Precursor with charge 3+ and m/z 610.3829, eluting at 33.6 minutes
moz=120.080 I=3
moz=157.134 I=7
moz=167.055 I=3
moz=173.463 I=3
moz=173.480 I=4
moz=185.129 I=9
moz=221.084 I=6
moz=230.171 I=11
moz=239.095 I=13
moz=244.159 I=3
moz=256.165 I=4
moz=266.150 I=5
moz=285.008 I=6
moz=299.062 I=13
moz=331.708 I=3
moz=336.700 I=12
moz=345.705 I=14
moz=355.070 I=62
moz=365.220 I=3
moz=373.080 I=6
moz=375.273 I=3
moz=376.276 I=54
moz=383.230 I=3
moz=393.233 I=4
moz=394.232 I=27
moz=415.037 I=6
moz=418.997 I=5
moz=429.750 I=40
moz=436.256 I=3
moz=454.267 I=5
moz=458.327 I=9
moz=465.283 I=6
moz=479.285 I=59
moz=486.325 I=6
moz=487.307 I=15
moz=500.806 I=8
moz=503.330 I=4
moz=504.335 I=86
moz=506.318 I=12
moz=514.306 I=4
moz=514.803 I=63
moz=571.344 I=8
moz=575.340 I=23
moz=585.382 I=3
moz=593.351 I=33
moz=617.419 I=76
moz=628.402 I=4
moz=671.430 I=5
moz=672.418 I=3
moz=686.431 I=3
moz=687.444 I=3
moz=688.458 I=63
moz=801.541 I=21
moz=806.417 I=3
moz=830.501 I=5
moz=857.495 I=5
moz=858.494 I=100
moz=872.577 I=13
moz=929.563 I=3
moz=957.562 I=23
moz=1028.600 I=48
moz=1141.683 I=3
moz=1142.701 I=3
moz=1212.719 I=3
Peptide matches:
1. [TMT6plex]-YISPPAVALALQK[TMT6plex]: high, 99%
Modified residues: a TMT 6/10/11-plex tag on the N-terminus and a TMT 6/10/11-plex tag on K13; Elemental formula: C81[13C]8H147N17[15N]2O21; Monoisotopic mass: 1828.1228 Da; Precursor mass error: +2.2 ppm; Matched intensity: 60%; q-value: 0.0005; Protein match: Uncharacterized protein (CHLRE_01g050700v5, A0A2K3E810); Stretches of unproven order: P4-A6
Identified fragments: 376.276 [y1]; 504.335 [y2]; 617.419 [y3]; 688.458 [y4]; 801.541 [y5]; 872.577 [y6]; 486.325 [y7++]; 393.233 [b1]; 506.318 [b2]; 593.351 [b3]; 858.494 [b6]; 957.562 [b7]; 1028.600 [b8]; 1141.683 [b9]; 1212.719 [b10]; 487.307 [y2-NH3]; 244.159 [y2-NH3++]; 671.430 [y4-NH3]; 575.340 [b3-H2O]; 830.501 [a6]; 929.563 [a7]; 157.134 [int(AL-CO)]; 185.129 [int(AL)]; 256.165 [int(ALA)]; 266.150 [int(PPA)]; 365.220 [int(PPAV)]; 436.256 [int(PPAVA)]; 230.171 [intact tag]

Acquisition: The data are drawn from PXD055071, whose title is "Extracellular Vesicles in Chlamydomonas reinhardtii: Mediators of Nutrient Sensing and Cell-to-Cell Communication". Species sampled: Chlamydomonas reinhardtii. Conditions of this sample: material: extracellular vesicles from culture medium. Proteins were digested with trypsin. Mass spectrometer Orbitrap Fusion, fragmentation HCD.